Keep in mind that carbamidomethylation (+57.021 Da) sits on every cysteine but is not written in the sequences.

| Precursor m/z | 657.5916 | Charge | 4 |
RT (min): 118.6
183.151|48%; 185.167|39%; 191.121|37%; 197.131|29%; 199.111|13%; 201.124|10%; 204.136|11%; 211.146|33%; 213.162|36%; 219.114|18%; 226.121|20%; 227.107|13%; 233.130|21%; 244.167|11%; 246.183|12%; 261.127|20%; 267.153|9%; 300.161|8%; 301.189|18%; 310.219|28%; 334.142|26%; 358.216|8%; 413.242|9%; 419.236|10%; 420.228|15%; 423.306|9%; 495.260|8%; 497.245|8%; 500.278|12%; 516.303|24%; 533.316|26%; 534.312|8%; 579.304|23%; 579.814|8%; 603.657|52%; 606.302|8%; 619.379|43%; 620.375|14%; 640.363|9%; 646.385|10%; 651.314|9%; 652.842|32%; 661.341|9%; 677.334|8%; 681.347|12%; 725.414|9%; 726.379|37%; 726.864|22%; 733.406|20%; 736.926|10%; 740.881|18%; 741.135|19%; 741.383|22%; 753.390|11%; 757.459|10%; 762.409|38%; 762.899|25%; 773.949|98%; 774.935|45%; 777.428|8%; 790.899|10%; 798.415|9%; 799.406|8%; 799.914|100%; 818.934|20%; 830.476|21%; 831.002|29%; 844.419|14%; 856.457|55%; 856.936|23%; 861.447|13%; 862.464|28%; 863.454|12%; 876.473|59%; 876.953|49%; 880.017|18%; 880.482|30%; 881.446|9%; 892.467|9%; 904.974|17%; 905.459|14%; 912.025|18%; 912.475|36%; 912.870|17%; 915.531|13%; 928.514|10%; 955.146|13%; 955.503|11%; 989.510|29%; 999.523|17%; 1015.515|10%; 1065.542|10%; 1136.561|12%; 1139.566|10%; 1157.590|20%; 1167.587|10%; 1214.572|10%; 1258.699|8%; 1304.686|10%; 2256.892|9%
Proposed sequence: GHNGWVTQIATTPQFPDMILSASR
Posterior probability: 0.90
PTMs: none; Calculated monoisotopic mass: 2626.2962 Da; Bonds covered: 9 of 23; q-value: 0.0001; Species: Homo sapiens; Order taken from the database: G1-I9, A10-T12, P13-Q14, S21-R24
Fragment assignments: {"989.510": "y9", "420.228": "y4", "681.347": "y12^2", "1136.561": "y10", "1139.566": "b21-NH3^2", "646.385": "y6", "892.467": "y8", "267.153": "y5^2", "777.428": "y7", "495.260": "y9^2", "497.245": "b9^2"}
Looks chimeric with: YPIFFFGTHETAFLGPK, 3+, precursor 658.02. Ions: y2 244.167, y3 301.189, y8 862.464, y9 999.523, y11 1157.590

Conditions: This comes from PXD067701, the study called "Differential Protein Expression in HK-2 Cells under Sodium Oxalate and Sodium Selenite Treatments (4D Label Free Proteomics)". This sample is of Homo sapiens origin. Recorded for this sample: strain: HK-2; material: cells. Protease: trypsin. The spectra come from Q Exactive, and fragmentation was by HCD.